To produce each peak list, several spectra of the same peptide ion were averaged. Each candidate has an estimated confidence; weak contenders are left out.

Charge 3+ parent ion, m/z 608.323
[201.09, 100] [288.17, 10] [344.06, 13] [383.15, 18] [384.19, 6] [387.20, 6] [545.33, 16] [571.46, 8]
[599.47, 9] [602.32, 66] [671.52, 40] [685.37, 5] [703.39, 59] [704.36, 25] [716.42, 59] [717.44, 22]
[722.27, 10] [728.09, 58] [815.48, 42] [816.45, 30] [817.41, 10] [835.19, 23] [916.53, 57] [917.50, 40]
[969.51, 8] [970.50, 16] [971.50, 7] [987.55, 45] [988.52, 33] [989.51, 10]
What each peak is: {"y2": 288.17, "y3": 387.20, "y5": 545.33, "y6": 602.32, "y7": 703.39, "b6": 722.27, "y7-H2O": 685.37, "y10-H2O": 970.50, "y7 13C": 704.36}
Peptide: SQYLDDIATLTGGTVIR
ID confidence: very strong, 99%
Other contenders: nothing close
Modified residues: none
Calculated monoisotopic mass: 1821.9472 Da
Matched intensity: 25%

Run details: Organism of origin: Zea mays. Ions fragmented via HCD. Fragments were measured at unit resolution, so match them within 0.5 m/z.